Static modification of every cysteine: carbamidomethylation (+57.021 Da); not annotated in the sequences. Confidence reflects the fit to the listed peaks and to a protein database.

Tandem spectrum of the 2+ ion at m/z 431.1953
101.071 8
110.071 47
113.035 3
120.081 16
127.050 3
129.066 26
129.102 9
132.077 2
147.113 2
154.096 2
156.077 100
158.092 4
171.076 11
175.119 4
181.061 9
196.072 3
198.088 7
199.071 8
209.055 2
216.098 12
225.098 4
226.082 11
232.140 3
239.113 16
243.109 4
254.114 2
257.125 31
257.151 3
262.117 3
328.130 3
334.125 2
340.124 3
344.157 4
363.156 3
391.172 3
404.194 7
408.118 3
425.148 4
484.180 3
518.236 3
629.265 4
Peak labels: y1 +H 156.077 | y2 +T 257.125 | y3 +F 404.194 | y4 +N 518.236 | b2 +TN 216.098 | b3 +Q 344.157 | y2-H2O 239.113 | y5-NH3 629.265 | b2-H2O 198.088 | b2-NH3 199.071 | NQ internal 243.109 | NF internal 262.117 | imm. Q 101.071 | imm. H 110.071 | imm. F 120.081
Top hit: TNQNFTH (98%)
Formula: C36H52N12O13
Calculated monoisotopic mass: 860.3777 Da
Share of listed intensity explained: 68%
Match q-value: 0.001
Protein match: NACHT, LRR and PYD domains-containing protein 3 (Nlrp3, Q8R4B8)
Precursor neutral mass: 860.376 Da
Cleavage: one end was not made by the enzyme

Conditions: Sample species: Mus musculus. Proteolytic enzyme: trypsin. MS2 spectra: HCD, acquired on Q Exactive HF.